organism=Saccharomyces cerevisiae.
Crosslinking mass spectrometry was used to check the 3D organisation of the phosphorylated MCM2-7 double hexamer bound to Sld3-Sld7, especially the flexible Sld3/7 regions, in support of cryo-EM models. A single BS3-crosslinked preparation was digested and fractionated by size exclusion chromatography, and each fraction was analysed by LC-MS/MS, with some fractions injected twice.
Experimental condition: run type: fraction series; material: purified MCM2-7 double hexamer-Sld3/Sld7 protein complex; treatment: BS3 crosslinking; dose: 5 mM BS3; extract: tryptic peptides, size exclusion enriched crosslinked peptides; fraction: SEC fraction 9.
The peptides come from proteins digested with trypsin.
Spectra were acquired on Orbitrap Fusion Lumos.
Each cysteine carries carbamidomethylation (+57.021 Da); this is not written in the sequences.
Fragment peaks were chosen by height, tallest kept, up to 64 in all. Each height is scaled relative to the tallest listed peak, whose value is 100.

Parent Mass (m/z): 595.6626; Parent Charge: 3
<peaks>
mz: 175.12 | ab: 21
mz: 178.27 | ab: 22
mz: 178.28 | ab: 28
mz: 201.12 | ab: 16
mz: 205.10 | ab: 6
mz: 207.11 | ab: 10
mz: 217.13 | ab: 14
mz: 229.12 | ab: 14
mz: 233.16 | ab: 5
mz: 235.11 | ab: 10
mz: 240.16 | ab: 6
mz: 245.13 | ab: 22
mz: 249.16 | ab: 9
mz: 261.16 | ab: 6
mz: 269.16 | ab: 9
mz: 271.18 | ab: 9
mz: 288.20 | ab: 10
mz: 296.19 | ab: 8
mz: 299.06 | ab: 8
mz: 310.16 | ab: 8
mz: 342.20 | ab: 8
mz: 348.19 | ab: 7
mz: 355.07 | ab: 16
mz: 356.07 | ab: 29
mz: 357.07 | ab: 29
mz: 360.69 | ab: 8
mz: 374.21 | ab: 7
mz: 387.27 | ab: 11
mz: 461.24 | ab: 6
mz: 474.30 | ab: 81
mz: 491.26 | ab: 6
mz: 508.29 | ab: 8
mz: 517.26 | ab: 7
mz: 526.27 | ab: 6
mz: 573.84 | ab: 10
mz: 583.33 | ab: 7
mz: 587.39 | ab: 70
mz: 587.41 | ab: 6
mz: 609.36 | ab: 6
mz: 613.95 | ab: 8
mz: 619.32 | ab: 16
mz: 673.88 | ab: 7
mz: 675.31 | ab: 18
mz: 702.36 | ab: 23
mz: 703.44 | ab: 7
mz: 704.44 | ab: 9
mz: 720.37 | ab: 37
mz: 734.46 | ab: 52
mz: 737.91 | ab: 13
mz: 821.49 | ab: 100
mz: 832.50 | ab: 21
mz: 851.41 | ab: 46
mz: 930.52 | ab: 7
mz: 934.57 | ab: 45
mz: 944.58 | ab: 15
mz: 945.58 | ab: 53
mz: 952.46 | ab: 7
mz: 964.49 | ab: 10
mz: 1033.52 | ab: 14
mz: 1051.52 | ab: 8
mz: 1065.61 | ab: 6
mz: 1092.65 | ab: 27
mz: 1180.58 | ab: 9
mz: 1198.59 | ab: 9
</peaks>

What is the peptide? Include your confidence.
- KNTFQTMLSFLSVIR 0.99

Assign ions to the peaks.
| m/z | ion |
|---|---|
| 175.12 | y1 |
| 288.20 | y2 |
| 387.27 | y3 |
| 474.30 | y4 |
| 587.39 | y5 |
| 734.46 | y6 |
| 821.49 | y7 |
| 934.57 | y8 |
| 1065.61 | y9 |
| 491.26 | b4 |
| 619.32 | b5 |
| 310.16 | b5²⁺ |
| 720.37 | b6 |
| 360.69 | b6²⁺ |
| 851.41 | b7 |
| 964.49 | b8 |
| 1051.52 | b9 |
| 526.27 | b9²⁺ |
| 1198.59 | b10 |
| 271.18 | y2-NH3 |
| 702.36 | b6-H2O |
| 1033.52 | b9-H2O |
| 517.26 | b9-H2O²⁺ |
| 1180.58 | b10-H2O |
| 201.12 | internal-LS |
| 207.11 | internal-SF-CO |
| 233.16 | internal-FL-CO |
| 235.11 | internal-SF |
| 261.16 | internal-FL |
| 348.19 | internal-LSF |

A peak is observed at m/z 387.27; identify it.
The ion observed at m/z 387.27 is y3. It represents the last 3 residues (VIR), charge 1+.

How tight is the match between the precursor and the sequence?
Computed m/z 595.6624, giving +0.3 ppm error.